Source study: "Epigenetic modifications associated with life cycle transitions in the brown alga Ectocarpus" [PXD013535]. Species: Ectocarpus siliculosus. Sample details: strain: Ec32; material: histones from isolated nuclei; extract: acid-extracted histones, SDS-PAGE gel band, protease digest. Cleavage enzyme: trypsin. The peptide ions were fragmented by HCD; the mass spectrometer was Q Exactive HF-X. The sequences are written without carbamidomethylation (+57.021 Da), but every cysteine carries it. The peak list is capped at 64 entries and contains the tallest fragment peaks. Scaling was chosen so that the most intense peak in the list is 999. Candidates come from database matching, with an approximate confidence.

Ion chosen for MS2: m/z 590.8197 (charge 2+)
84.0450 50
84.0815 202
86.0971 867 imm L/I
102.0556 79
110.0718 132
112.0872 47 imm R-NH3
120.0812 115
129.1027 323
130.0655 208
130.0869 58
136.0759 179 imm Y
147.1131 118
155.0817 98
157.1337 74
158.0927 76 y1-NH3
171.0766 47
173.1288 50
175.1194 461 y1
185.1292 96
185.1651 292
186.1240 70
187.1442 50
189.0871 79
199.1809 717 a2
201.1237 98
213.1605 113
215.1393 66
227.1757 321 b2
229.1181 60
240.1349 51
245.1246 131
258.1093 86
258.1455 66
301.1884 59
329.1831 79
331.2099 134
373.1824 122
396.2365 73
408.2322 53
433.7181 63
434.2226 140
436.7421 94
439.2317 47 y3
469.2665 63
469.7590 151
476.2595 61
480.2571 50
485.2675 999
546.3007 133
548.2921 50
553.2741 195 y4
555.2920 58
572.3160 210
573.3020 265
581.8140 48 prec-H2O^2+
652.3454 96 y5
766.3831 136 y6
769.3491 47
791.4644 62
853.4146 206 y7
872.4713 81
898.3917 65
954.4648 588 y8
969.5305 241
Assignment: LLTSNVNTYR - confident, 99%
Monoisotopic mass: 1179.6248 Da
Share of listed intensity explained: 39%
Cleavages seen: 7 of 9
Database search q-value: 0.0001
Observed mass: 1179.625 Da
Stretches of unproven order: T8-Y9